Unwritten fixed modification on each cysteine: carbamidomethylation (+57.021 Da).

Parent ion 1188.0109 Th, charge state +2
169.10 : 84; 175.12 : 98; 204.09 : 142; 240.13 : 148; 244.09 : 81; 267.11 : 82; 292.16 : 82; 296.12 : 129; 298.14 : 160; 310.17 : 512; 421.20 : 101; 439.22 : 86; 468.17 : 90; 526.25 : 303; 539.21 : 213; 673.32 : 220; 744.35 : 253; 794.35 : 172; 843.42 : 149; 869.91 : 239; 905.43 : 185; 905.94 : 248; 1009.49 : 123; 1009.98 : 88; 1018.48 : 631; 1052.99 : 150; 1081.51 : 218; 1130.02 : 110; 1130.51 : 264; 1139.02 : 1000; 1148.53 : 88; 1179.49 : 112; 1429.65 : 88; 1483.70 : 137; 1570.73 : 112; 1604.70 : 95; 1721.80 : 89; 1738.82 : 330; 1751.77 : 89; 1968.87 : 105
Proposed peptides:
* DGS[Phospho]PEAPASPEREEVAFSEYK	0.99
Matched intensity: 79%; Backbone bonds with an ion: 11 of 20; Precursor neutral mass: 2374.007 Da; Order not shown by the fragments: D1-S3, P4-E5, P7-A8, P10-E14, Y20-K21
Identified fragments:
169.10 : 84 int(AP); 175.12 : 98 n/a; 204.09 : 142 n/a; 240.13 : 148 int(APA); 244.09 : 81 n/a; 267.11 : 82 n/a; 292.16 : 82 y2-H2O; 296.12 : 129 n/a; 298.14 : 160 int(PEA); 310.17 : 512 y2; 421.20 : 101 y3-H2O; 439.22 : 86 y3; 468.17 : 90 b5-H3PO4; 526.25 : 303 y4; 539.21 : 213 b6-H3PO4; 673.32 : 220 y5; 744.35 : 253 y6; 794.35 : 172 n/a; 843.42 : 149 y7; 869.91 : 239 y15++; 905.43 : 185 y16++; 905.94 : 248 y16++ 13C; 1009.49 : 123 n/a; 1009.98 : 88 n/a; 1018.48 : 631 y18++; 1052.99 : 150 y19-H3PO4++; 1081.51 : 218 y20-H3PO4++; 1130.02 : 110 n/a; 1130.51 : 264 n/a; 1139.02 : 1000 precursor-H3PO4++; 1148.53 : 88 n/a; 1179.49 : 112 precursor-NH3++; 1429.65 : 88 n/a; 1483.70 : 137 y12; 1570.73 : 112 y13; 1604.70 : 95 b16-H3PO4; 1721.80 : 89 y15-NH3; 1738.82 : 330 y15; 1751.77 : 89 b17-H3PO4; 1968.87 : 105 n/a

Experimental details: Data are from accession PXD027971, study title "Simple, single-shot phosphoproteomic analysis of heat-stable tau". The study's record names Macaca mulatta and Rattus norvegicus. The sample: material: dorsolateral prefrontal cortex; time: 15.5 years of age; age group: young; extract: heat-stable fraction, TiO2 phosphopeptide enrichment. Enzymatic digestion was performed using trypsin. Spectra were acquired on Q Exactive.